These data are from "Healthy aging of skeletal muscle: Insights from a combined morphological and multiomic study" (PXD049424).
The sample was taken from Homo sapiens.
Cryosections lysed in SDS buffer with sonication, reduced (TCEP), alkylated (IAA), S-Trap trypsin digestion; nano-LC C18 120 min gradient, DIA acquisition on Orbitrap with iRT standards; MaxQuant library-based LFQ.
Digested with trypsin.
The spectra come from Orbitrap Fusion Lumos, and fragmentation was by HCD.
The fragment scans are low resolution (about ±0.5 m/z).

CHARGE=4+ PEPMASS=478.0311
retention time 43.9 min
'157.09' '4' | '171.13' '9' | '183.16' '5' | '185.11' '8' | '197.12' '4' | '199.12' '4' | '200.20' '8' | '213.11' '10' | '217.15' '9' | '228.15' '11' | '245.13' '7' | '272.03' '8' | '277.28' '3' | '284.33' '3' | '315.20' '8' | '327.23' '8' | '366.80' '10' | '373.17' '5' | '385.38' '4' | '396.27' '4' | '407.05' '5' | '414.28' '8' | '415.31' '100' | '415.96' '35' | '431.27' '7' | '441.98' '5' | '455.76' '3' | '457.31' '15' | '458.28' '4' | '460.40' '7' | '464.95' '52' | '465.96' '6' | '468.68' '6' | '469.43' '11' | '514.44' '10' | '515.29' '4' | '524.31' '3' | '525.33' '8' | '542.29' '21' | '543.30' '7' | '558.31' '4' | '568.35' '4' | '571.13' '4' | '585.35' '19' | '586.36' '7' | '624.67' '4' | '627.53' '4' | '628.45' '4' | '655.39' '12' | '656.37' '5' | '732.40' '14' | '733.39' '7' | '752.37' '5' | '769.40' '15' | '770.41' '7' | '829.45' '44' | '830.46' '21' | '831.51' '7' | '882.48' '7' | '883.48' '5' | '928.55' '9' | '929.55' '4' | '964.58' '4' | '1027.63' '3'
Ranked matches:
1) KVGEQLNLVVPFQGKPR | very strong
PTMs: none | Formula: C87H145N25O23 | Share of listed intensity explained: 70% | Bond coverage: 11 of 16 | Protein match: Myosin-binding protein C, fast-type (MYBPC2, Q14324) | Taxon: Homo sapiens | Observed mass: 1908.095 Da
Peak annotations: 415.31 y(7)++, 464.95 y(8)++, 829.45 y(7), 542.29 b(5), 830.46 y(7) isotope, 585.35 y(5), 769.40 b(7), 457.31 y(4), 732.40 y(6), 655.39 b(6), 228.15 b(2), 514.44 y(9)++, 366.80 y(6)++, 928.55 y(8), 272.03 y(2) or b(5)++, 525.33 b(5)-NH3, 200.20 a(2), 414.28 b(4), 882.48 b(8), 770.41 b(7) isotope, 543.30 b(5) isotope, 733.39 y(6) isotope, 586.36 y(5) isotope, 656.37 b(6) isotope, 752.37 b(7)-NH3, 883.48 b(8) isotope, 458.28 y(4) isotope, 964.58 b(9)-NH3, 929.55 y(8) isotope, 568.35 y(5)-NH3, 157.09 y(1)-H2O, 396.27 b(4)-H2O, 524.31 b(5)-H2O, 1027.63 y(9)